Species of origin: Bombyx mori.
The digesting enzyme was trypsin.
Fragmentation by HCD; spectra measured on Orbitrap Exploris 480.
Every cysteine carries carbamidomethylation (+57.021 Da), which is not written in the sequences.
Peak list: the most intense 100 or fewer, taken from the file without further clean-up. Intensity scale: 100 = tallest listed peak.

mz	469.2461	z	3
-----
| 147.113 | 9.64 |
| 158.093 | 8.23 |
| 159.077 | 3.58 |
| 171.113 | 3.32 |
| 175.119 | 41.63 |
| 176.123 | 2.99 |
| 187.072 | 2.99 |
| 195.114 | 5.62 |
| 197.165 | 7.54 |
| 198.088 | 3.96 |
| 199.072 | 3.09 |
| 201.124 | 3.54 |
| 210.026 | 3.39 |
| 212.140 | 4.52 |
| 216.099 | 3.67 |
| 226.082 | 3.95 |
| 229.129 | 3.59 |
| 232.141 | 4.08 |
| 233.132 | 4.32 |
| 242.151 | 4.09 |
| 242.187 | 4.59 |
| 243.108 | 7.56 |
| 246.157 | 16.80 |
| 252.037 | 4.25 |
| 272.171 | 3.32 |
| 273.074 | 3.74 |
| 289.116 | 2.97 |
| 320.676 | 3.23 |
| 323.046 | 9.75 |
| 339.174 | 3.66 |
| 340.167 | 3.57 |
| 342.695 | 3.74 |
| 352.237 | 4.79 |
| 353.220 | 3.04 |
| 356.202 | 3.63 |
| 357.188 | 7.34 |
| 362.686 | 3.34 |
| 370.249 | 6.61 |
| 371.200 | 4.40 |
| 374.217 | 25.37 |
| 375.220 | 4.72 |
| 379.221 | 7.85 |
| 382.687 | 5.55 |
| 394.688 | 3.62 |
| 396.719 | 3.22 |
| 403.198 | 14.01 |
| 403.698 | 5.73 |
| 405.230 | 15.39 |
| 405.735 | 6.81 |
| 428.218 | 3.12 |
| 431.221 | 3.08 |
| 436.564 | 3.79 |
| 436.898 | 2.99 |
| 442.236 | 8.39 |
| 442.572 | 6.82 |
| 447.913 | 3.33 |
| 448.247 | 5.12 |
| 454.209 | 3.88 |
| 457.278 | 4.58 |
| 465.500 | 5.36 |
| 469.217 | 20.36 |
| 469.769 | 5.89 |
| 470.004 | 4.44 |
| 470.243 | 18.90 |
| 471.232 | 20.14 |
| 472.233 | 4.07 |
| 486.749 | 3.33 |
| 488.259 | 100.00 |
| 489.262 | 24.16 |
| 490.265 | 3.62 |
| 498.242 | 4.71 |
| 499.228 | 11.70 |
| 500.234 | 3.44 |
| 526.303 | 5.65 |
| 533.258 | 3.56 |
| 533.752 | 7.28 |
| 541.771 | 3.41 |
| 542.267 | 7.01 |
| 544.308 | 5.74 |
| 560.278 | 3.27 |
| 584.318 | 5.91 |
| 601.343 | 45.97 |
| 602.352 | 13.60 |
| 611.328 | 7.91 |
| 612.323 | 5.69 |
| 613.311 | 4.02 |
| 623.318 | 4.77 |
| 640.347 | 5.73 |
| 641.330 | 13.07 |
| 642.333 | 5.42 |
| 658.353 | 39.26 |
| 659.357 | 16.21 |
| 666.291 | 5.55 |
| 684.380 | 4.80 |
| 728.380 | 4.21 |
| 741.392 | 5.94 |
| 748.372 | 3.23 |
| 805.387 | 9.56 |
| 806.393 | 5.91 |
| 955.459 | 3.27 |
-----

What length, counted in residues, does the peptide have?
Peptide length = 12 residues.

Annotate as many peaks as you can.
y1-NH3 at 158.093, y1 at 175.119, y1 isotope at 176.123, int. QS-H2O at 198.088, int. QS at 216.099, y2-NH3 at 229.129, int. IQ at 242.151, b2 at 242.187, int. NQ at 243.108, y2 at 246.157, int. SSN at 289.116, b6-H2O++ at 320.676, b3-H2O at 352.237, b3-NH3 at 353.220, y3-H2O at 356.202, y3-NH3 at 357.188, b3 at 370.249, y3 at 374.217, y3 isotope at 375.220, b7-NH3++ at 394.688, b7++ at 403.198, b7++ isotope at 403.698, precursor-CH4SO+++ at 447.913, precursor-CH4SO+++ isotope at 448.247, b4 at 457.278, y4-NH3 at 471.232, y4-NH3 isotope at 472.233, y4 at 488.259, y4 isotope at 489.262, y4 2nd isotope at 490.265, b5-H2O at 526.303, b5 at 544.308, y5-NH3 at 584.318, y5 at 601.343, y5 isotope at 602.352, b6-H2O at 640.347, b6-NH3 at 641.330, b6-NH3 isotope at 642.333, b6 at 658.353, b6 isotope at 659.357, y6-CH4SO at 684.380, b7-CH4SO at 741.392, y6 at 748.372, b7 at 805.387, b7 isotope at 806.393

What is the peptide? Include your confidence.
KIQSSNM[+15.9949]LNQAR
Estimated probability: 99%

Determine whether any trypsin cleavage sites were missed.
1 (after K1).

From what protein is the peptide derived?
V-type proton ATPase subunit E (732990, Q1HPS9), residues 69 to 80.

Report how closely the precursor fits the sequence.
The expected m/z is 469.2454, making the error +1.5 ppm.